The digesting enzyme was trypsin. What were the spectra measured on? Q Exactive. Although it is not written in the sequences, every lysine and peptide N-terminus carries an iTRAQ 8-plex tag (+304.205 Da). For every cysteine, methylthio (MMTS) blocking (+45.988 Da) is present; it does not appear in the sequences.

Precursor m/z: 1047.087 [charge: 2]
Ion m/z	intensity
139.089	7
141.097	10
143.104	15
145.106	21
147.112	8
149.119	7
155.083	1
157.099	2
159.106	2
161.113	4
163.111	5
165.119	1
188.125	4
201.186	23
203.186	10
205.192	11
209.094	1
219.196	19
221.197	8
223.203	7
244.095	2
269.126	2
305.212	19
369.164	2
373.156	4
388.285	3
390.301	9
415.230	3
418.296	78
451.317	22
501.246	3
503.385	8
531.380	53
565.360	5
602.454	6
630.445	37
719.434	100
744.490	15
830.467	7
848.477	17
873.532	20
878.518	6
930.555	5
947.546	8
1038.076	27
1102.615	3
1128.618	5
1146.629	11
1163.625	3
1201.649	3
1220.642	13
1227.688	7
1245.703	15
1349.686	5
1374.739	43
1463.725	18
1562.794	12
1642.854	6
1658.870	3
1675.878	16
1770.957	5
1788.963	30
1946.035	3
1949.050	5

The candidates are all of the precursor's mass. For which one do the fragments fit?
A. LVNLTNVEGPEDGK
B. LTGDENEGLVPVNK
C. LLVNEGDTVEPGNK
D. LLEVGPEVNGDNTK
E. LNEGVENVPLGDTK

C

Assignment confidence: 0.99
Ion assignments: y1 451.317, y2 565.360, y4 719.434, y5 848.477, y6 947.546, y8 1163.625, y9 1220.642, y10 1349.686, y11 1463.725, y12 1562.794, y13 1675.878, b1 418.296, b2 531.380, b3 630.445, b4 744.490, b5 873.532, b6 930.555, b8 1146.629, b9 1245.703, b10 1374.739, b13 1642.854, y5-H2O 830.467, b8-H2O 1128.618, b9-H2O 1227.688, a1 390.301, a2 503.385, a3 602.454, precursor-H2O^2+ 1038.076, internal NE 244.095, internal PGN 269.126, intact tag 305.212